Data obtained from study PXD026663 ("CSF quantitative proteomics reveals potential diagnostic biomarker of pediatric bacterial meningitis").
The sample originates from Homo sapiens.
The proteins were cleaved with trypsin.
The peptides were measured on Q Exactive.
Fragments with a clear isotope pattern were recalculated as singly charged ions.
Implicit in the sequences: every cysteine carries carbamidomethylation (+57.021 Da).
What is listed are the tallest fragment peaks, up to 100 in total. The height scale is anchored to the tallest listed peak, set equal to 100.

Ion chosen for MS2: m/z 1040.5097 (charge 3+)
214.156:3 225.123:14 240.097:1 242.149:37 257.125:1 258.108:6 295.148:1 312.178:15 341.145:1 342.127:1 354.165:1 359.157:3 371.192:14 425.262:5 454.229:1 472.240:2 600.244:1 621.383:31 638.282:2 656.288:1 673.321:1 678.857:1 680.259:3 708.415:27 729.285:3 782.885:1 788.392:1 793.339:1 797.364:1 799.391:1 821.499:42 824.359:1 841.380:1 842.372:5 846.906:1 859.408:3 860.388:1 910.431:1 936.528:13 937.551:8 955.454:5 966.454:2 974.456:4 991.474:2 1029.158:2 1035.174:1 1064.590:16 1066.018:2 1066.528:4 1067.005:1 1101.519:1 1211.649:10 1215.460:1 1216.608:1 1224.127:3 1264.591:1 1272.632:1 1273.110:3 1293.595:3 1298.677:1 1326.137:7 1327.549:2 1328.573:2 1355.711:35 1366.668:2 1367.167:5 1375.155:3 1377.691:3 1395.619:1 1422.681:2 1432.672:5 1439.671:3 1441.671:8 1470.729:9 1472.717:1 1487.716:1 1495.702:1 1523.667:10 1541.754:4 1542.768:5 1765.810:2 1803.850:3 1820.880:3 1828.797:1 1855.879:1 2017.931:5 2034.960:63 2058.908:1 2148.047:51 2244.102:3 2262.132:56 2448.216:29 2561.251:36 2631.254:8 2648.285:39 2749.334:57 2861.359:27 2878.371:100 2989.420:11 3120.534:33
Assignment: not identified